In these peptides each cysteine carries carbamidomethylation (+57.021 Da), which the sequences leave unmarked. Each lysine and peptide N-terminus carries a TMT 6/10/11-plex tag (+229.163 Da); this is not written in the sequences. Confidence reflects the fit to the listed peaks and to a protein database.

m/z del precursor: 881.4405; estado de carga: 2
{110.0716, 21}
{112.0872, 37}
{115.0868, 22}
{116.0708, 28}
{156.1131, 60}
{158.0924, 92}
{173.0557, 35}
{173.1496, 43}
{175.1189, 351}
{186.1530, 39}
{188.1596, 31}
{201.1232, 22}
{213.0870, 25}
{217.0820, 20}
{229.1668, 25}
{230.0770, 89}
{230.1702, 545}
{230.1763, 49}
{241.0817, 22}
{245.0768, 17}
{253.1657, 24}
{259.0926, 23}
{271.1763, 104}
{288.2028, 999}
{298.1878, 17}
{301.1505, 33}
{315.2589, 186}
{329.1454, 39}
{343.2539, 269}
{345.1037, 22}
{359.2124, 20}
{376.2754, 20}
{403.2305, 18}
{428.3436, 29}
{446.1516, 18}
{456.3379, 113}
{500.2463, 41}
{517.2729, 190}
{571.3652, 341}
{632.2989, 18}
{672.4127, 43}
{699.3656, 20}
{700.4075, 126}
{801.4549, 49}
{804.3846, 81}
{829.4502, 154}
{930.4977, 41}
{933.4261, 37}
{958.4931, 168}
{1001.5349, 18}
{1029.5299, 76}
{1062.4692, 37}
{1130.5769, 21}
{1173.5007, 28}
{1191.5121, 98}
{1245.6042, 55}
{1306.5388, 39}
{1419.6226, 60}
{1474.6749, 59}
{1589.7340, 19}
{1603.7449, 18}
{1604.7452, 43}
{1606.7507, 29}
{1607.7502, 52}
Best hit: LLDEEEATDNDLR [confident, 99%]
Mods: only the fixed ones
Formula: C70[13C]4H121N18[15N]O30
Precursor error: +1.9 ppm
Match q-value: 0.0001
Taxon: Homo sapiens
Precursor neutral mass: 1760.866 Da
Stretches of unproven order: none
Matched peaks: 112.0872 -> imm. R-17, 158.0924 -> y1-17, 175.1189 -> y1, 217.0820 -> TD internal, 230.0770 -> DN internal, 230.1702 -> whole tag, 241.0817 -> EE-18 internal, 245.0768 -> DE internal, 259.0926 -> EE internal, 271.1763 -> y2-17, 288.2028 -> y2, 315.2589 -> a1, 343.2539 -> b1, 345.1037 -> DND internal, 403.2305 -> y3, 428.3436 -> a2, 446.1516 -> TDND internal, 456.3379 -> b2, 500.2463 -> y4-17, 517.2729 -> y4, 571.3652 -> b3, 632.2989 -> y5, 672.4127 -> a4, 700.4075 -> b4, 801.4549 -> a5, 804.3846 -> y7, 829.4502 -> b5, 930.4977 -> a6, 933.4261 -> y8, 958.4931 -> b6, 1001.5349 -> a7, 1029.5299 -> b7, 1062.4692 -> y9, 1130.5769 -> b8, 1173.5007 -> y10-18, 1191.5121 -> y10, 1245.6042 -> b9, 1306.5388 -> y11, 1419.6226 -> y12, 1474.6749 -> b11

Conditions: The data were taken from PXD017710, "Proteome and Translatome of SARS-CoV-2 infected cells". Sample source (organism): Homo sapiens. Sample conditions: run type: fraction series; material: cells; fraction: 1. Digestion: trypsin. Run on Q Exactive HF, fragmented with HCD.